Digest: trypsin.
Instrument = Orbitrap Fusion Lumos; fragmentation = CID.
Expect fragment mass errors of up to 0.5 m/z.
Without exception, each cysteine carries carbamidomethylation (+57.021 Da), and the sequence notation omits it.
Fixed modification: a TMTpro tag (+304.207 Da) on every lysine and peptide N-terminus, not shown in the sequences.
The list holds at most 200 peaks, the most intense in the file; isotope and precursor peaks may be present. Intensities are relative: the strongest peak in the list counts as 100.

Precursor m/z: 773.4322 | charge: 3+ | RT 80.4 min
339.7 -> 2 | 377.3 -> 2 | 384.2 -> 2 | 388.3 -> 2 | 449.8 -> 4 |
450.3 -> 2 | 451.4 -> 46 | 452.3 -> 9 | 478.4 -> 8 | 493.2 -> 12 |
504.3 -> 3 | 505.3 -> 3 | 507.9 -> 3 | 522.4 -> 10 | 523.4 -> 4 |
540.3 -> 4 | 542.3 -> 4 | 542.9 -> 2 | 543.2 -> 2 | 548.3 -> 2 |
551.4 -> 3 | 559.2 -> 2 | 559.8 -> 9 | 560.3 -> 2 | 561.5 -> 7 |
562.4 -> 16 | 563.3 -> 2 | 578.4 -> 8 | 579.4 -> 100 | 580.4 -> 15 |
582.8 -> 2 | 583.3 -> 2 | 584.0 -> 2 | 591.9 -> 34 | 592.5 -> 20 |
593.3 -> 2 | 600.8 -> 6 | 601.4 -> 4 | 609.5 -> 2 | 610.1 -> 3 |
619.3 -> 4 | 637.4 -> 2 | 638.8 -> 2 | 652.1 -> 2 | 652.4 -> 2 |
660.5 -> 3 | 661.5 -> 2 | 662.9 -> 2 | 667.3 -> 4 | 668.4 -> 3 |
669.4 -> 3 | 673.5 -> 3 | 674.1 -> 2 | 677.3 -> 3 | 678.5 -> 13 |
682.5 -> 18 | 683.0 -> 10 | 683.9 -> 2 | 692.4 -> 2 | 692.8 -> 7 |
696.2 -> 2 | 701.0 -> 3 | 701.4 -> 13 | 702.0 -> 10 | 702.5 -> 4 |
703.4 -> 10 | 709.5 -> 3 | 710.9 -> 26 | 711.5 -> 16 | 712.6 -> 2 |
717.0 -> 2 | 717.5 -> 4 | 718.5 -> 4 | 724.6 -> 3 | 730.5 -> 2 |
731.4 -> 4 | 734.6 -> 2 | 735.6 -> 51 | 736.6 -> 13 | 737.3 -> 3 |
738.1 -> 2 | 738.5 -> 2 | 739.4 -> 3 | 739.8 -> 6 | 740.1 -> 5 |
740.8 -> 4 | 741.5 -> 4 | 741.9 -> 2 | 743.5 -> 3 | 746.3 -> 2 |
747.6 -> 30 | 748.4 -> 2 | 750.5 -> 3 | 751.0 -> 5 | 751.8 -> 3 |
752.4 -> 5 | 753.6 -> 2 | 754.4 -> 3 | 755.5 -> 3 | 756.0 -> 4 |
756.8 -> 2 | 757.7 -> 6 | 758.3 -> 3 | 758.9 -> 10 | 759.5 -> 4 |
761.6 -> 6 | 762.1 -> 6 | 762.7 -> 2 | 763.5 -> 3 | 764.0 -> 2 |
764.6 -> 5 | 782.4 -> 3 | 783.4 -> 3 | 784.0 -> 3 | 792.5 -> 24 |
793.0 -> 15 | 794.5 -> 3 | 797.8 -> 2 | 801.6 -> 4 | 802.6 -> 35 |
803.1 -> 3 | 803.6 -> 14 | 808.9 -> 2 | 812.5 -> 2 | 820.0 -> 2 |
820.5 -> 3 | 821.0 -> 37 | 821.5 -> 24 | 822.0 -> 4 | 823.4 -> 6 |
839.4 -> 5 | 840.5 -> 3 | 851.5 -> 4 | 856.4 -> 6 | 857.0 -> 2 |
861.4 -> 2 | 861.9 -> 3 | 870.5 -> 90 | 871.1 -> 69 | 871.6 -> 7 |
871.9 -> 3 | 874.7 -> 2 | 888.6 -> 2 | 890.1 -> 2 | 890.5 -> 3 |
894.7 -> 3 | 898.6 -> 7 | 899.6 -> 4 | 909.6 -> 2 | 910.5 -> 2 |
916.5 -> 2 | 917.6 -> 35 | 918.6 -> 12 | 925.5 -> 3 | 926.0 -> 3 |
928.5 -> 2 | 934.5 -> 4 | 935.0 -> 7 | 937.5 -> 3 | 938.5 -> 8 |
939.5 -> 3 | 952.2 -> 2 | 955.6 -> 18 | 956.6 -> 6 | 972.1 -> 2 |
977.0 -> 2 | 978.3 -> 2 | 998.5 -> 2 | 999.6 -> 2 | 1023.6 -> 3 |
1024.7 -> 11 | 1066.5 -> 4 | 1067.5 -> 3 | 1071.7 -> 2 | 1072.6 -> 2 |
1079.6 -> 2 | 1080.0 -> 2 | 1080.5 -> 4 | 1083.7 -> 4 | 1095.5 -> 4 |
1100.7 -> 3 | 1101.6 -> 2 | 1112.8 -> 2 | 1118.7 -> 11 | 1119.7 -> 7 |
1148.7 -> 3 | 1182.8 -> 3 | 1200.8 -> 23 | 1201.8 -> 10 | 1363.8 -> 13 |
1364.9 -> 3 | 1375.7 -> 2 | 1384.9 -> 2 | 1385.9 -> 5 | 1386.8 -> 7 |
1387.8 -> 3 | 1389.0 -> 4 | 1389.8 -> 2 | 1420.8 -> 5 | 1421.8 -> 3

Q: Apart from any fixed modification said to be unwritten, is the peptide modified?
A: No, there is none to report.

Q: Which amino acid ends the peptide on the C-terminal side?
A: Lysine, written K.

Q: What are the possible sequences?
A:
- STPLVDPSVYGYGVQK 99%

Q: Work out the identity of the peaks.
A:
y1: 451.4
y1 iso1: 452.3
y6++: 478.4
b2: 493.2
y7++: 559.8
a3 or y2-NH3: 562.4
y2: 579.4
y2 iso1: 580.4
b9-H2O++: 591.9
y3: 678.5
b10++: 682.5
y10++: 701.4
b4: 703.4
b11++: 710.9
y4: 735.6
y4 iso1: 736.6
y11++: 758.9
b12++: 792.5
b5: 802.6
b13++: 821.0
b14++: 870.5
y5: 898.6
b6: 917.6
b6 iso1: 918.6
y6: 955.6
y6 iso1: 956.6
y7: 1118.7
y7 iso1: 1119.7
b9: 1200.8
b9 iso1: 1201.8
b10: 1363.8
b10 iso1: 1364.9
b11: 1420.8
b11 iso1: 1421.8

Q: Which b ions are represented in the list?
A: b2, b4, b5, b6, b9, b10, b11, b12, b13 and b14.

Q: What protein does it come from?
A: Far upstream element-binding protein 3 (FUBP3, Q96I24), residues 42 to 57.

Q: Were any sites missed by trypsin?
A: It has none.